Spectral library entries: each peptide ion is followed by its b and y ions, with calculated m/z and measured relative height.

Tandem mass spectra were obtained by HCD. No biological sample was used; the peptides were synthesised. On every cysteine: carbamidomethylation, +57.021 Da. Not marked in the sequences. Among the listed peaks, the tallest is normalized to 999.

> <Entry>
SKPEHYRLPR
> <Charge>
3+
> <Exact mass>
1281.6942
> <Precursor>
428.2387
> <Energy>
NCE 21
No.|Peak m/z|Int.|Annotation
1|175.119|1|y1
2|216.134|84|b2
3|272.172|1|y2
4|313.187|1|b3
5|352.714|1|y5 2+
6|385.256|1|y3
7|421.243|16|y6 2+
8|442.230|1|b4
9|485.764|8|y7 2+
10|506.272|1|b8 2+
11|534.291|999|y8 2+
12|579.289|1|b5
13|598.338|1|y9 2+

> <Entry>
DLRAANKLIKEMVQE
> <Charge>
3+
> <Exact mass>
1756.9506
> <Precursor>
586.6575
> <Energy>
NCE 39
No.|Peak m/z|Int.|Annotation
1|148.060|999|y1
2|229.118|209|b2
3|276.119|63|y2
4|385.219|161|b3
5|441.761|190|b8 2+
6|456.257|67|b4
7|498.303|83|b9 2+
8|527.294|149|b5
9|562.351|77|b10 2+
10|626.872|124|b11 2+
11|641.337|285|b6
12|692.392|176|b12 2+
13|741.927|109|b13 2+
14|763.365|42|y6
15|769.432|281|b7
16|882.516|99|b8
17|995.600|66|b9

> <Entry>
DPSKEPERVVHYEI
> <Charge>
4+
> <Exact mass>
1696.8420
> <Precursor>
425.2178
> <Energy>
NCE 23
No.|Peak m/z|Int.|Annotation
1|132.102|484|y1
2|213.087|62|b2
3|279.132|83|b5 2+
4|381.205|66|y9 3+
5|479.909|66|b12 3+
6|495.928|487|y12 3+
7|522.923|999|b13 3+
8|528.279|329|y13 3+
9|569.299|193|b10 2+
10|571.304|317|y9 2+
11|637.828|352|b11 2+
12|719.360|101|b12 2+

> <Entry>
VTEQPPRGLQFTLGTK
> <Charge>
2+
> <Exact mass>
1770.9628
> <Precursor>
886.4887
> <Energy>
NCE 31
No.|Peak m/z|Int.|Annotation
1|147.113|476|y1
2|201.123|237|b2
3|248.160|483|y2
4|305.182|999|y3
5|330.166|118|b3
6|418.266|569|y4
7|458.225|300|b4
8|519.314|282|y5
9|553.801|120|b10 2+
10|627.336|119|b11 2+
11|657.880|628|y12 2+
12|666.382|209|y6
13|677.859|133|b12 2+
14|721.909|299|y13 2+
15|762.912|40|b14 2+
16|786.431|169|y14 2+
17|808.431|46|b7
18|836.954|275|y15 2+
19|865.453|163|b8
20|978.537|145|b9
21|1106.595|209|b10
22|1120.647|51|y10
23|1217.700|153|y11
24|1253.664|177|b11
25|1314.753|546|y12
26|1354.711|284|b12
27|1467.795|207|b13
28|1524.817|129|b14

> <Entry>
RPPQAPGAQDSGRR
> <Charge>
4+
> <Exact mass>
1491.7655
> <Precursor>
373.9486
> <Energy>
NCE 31
No.|Peak m/z|Int.|Annotation
1|130.085|23|y3 3+
2|175.119|214|y1
3|176.111|21|b3 2+
4|238.140|224|y4 2+
5|240.140|93|b4 2+
6|254.161|373|b2
7|275.658|31|b5 2+
8|295.654|14|y5 2+
9|315.162|192|y9 3+
10|351.214|29|b3
11|359.683|35|y6 2+
12|395.202|98|y7 2+
13|423.712|531|y8 2+
14|440.225|16|b13 3+
15|472.239|999|y9 2+
16|475.274|77|y4
17|479.272|439|b4
18|507.757|128|y10 2+
19|550.310|148|b5
20|590.300|19|y5
21|846.418|28|y8

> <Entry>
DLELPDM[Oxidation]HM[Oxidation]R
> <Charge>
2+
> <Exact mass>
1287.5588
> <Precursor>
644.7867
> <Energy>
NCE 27
No.|Peak m/z|Int.|Annotation
1|175.119|27|y1
2|229.118|442|b2
3|322.154|32|y2
4|358.161|905|b3
5|409.668|363|y6 2+
6|459.213|27|y3
7|466.210|345|y7 2+
8|471.245|111|b4
9|530.731|101|y8 2+
10|568.298|5|b5
11|587.273|50|y9 2+
12|606.249|60|y4
13|721.276|34|y5
14|818.328|999|y6
15|931.412|150|y7
16|967.419|10|b8
17|1060.455|71|y8

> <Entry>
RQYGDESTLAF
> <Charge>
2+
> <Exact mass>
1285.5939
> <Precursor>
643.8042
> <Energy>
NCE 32
No.|Peak m/z|Int.|Annotation
1|166.086|675|y1
2|237.123|508|y2
3|285.167|69|b2
4|310.643|18|b5 2+
5|375.164|140|b6 2+
6|418.680|16|b7 2+
7|448.230|73|b3
8|469.204|23|b8 2+
9|505.252|42|b4
10|620.279|365|b5
11|749.321|320|b6
12|836.353|157|b7
13|937.401|999|b8
14|1050.485|378|b9
15|1121.522|158|b10

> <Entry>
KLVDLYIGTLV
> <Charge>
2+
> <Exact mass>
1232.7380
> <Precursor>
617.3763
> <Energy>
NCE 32
No.|Peak m/z|Int.|Annotation
1|118.086|216|y1
2|231.170|505|y2
3|242.186|48|b2
4|341.255|117|b3
5|366.718|48|b6 2+
6|389.239|37|y4
7|423.260|42|b7 2+
8|451.771|41|b8 2+
9|456.282|124|b4
10|569.366|245|b5
11|732.429|999|b6
12|845.513|504|b7
13|902.535|400|b8
14|1003.582|673|b9
15|1116.666|113|b10